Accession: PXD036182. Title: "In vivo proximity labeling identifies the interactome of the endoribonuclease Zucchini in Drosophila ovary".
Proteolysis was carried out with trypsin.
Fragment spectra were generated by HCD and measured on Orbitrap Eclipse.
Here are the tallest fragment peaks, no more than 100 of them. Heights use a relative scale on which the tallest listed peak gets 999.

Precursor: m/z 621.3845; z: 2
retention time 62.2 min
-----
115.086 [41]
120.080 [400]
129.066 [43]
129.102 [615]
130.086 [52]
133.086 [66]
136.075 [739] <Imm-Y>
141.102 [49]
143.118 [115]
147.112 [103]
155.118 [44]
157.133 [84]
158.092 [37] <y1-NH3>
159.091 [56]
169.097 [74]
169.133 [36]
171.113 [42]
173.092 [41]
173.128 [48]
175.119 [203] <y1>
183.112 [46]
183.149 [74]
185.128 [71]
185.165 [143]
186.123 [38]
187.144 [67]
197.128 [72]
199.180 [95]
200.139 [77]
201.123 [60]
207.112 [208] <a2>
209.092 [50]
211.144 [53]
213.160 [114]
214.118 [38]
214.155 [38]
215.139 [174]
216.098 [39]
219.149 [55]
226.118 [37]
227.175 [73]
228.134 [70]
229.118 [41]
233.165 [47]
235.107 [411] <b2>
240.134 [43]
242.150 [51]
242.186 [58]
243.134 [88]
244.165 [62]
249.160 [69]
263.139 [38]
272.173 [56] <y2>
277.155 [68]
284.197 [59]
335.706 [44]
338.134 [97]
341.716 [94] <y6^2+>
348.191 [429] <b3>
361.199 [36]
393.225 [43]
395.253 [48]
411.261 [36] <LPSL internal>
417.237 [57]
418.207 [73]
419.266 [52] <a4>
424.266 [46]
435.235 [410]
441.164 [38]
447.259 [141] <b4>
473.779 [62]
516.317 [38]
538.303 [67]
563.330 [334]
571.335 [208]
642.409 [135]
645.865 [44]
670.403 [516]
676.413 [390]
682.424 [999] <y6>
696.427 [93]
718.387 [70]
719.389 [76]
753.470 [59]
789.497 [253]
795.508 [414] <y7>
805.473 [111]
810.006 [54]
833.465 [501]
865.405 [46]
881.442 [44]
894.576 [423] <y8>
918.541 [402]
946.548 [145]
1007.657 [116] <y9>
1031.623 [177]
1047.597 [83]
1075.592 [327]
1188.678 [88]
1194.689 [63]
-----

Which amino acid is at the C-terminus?
R = arginine.

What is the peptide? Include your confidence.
{"AYIVLPSLLPR": "near certain"}

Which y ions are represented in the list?
y1, y2, y6, y7, y8 and y9.

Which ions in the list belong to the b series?
b2, b3 and b4.